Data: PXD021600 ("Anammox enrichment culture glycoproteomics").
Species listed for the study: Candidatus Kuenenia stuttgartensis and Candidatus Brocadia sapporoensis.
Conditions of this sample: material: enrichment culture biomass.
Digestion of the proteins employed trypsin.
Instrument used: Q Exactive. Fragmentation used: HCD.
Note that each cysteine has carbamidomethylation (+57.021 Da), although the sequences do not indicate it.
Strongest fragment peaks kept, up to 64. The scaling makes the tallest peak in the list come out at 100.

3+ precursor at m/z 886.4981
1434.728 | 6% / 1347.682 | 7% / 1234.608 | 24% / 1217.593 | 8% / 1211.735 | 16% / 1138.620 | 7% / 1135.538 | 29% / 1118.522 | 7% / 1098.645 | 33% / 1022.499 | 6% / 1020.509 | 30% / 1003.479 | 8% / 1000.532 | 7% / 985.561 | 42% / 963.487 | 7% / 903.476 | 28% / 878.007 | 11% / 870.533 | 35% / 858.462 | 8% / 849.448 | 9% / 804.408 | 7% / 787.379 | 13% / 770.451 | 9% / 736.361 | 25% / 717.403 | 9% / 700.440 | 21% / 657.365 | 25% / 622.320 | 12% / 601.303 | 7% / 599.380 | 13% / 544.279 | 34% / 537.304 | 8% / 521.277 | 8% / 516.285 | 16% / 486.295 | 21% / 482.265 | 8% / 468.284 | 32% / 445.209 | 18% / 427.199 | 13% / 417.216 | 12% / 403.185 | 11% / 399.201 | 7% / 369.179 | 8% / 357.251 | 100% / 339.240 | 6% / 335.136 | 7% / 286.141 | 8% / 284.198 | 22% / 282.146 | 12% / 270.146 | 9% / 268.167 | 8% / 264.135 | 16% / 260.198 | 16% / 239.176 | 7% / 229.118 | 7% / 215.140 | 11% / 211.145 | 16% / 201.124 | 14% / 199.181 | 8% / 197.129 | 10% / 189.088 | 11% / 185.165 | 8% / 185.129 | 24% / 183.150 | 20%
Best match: LAVVGNYWPPSYVILDGLTLEPLK
Confidence: 99%
PTMs: none
Chemical formula: C128H197N27O34
Error: +7.8 ppm
Matched intensity: 62%
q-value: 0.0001
From protein: Strongly similar to cd1 nitrite reductase NirS (nirS, Q1Q4F5)
Residues: 326-349
Protein's organism: Kuenenia stuttgartiensis
Residues the ladder does not order: L1-A2, V4-Y7, P10-Y12, G17-T19, L23-K24
Ion assignments:
183.150	int PL-CO
185.129	b(2)
197.129	int LT-H2O
201.124	int LD-CO
211.145	int PL
215.140	int LT
229.118	int LD
260.198	y(2)
264.135	int PPS-H2O
282.146	int PPS
284.198	b(3)
286.141	int LDG
335.136	int GNY
339.240	y(3)-H2O
357.251	y(3)
445.209	int PPSY
468.284	y(4)-H2O
486.295	y(4)
537.304	b(6)-NH3
544.279	int PPSYV
599.380	y(5)
657.365	int PPSYVI
717.403	b(7)
870.533	y(8)
878.007	y(16)²⁺
903.476	b(8)
985.561	y(9)
1000.532	b(9)
1098.645	y(10)
1211.735	y(11)
1347.682	b(12)